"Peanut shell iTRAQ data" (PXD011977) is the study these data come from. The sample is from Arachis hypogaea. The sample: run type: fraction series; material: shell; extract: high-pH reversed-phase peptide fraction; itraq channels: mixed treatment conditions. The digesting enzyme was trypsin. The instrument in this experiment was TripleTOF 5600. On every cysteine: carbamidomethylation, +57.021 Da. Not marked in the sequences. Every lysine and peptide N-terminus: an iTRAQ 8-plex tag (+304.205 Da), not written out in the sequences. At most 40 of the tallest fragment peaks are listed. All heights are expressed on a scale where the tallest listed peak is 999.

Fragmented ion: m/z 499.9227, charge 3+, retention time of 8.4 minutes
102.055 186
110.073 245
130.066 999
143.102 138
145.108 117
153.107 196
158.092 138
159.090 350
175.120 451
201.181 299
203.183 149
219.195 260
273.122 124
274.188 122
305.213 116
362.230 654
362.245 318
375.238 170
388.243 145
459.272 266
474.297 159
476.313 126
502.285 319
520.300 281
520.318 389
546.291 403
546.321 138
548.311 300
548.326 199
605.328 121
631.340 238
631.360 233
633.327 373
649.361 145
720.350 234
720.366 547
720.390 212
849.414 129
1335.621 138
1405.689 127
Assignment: GWTESSSANVR
ID confidence: 0.99
Matched intensity: 47% | Bond coverage: 9 of 10 | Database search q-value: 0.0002
Peak annotations:
  102.06 immonium E
  158.09 y1-NH3
  159.09 immonium W
  175.12 y1
  274.19 y2
  305.21 cleaved tag
  362.23 b1
  459.27 y4
  520.32 a2
  546.29 y5
  548.31 b2
  631.36 b3-H2O
  633.33 y6
  649.36 b3
  720.37 y7
  849.41 y8